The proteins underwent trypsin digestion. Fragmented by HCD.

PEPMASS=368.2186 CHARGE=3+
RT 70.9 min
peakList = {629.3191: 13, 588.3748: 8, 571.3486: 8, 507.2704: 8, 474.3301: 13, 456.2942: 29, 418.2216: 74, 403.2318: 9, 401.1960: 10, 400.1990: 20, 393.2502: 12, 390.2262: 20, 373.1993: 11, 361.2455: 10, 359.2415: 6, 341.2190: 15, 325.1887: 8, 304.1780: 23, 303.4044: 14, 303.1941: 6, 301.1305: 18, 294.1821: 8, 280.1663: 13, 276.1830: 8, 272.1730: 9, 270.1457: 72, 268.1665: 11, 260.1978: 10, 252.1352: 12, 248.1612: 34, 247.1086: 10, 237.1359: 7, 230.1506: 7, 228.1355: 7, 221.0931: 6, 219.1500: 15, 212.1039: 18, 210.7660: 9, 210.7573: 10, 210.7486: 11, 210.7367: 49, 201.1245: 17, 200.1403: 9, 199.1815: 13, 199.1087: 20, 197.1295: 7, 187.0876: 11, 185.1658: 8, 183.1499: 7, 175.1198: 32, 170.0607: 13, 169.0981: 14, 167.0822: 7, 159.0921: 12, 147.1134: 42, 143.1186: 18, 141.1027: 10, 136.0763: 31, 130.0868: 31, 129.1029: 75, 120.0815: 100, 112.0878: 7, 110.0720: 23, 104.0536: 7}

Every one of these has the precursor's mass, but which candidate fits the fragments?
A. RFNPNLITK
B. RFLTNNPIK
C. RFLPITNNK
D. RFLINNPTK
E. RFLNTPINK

Choice A, RFNPNLITK. Matched fragment ions of the b and y series: 8 for A, 3 for B, 2 for C, 3 for D and 2 for E.

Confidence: confident
Identified fragments:
ion	m/z
y1	147.1134
y2	248.1612
y3	361.2455
y4	474.3301
y5	588.3748
b2	304.1780
b3	418.2216
b5	629.3191
y1-H2O	129.1029
y1-NH3	130.0868
y2-H2O	230.1506
y5-NH3	571.3486
b3-NH3	401.1960
a2	276.1830
a3	390.2262
int. PNL	325.1887
int. NLI	341.2190
imm R-NH3	112.0878
imm F	120.0815